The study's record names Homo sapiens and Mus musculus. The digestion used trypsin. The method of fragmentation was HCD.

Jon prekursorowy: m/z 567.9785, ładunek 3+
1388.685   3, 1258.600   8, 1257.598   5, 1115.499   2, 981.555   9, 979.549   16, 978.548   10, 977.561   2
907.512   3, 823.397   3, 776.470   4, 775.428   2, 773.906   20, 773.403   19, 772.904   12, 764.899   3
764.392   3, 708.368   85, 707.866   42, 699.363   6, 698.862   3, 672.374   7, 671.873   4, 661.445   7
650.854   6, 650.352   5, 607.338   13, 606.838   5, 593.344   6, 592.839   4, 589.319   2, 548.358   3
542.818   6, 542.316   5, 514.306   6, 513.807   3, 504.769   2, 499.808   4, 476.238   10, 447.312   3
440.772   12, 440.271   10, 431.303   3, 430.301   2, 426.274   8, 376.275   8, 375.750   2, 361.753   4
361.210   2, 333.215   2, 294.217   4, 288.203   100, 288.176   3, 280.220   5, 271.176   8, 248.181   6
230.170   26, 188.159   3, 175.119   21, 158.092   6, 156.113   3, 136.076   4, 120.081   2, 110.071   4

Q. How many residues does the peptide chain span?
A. Number of residues: 10.

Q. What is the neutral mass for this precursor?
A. By the relation M = (m/z − 1.00728) × 3, M is 1700.914 Da.

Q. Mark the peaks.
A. y1 +R = 175.119; y2 +L = 288.203; y7 = 823.397; y9 +YE = 1115.499; b1 2+ +[TMT6plex]-K[TMT6plex] = 294.217; b2 2+ +Y = 375.750; b3 2+ +E = 440.271; b4 2+ +F = 513.807; b5 2+ +G = 542.316; b6 2+ +E = 606.838; b7 2+ +S = 650.352; b8 2+ +D = 707.866; y1-NH3 = 158.092; y2-NH3 = 271.176; b8-H2O 2+ = 698.862; F immonium = 120.081; Y immonium = 136.076; intact tag = 230.170; b5 2+ isotope = 542.818; b7 2+ isotope = 650.854

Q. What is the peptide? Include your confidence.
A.
1) [TMT6plex]-K[TMT6plex]YEFGESDLR	99%

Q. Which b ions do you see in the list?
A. b1, b2, b3, b4, b5, b6, b7 and b8.

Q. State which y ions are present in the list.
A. y1, y2, y7 and y9.

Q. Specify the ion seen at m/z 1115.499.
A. The signal at m/z 1115.499 corresponds to y9, namely the last 9 residues (YEFGESDLR), charge 1+.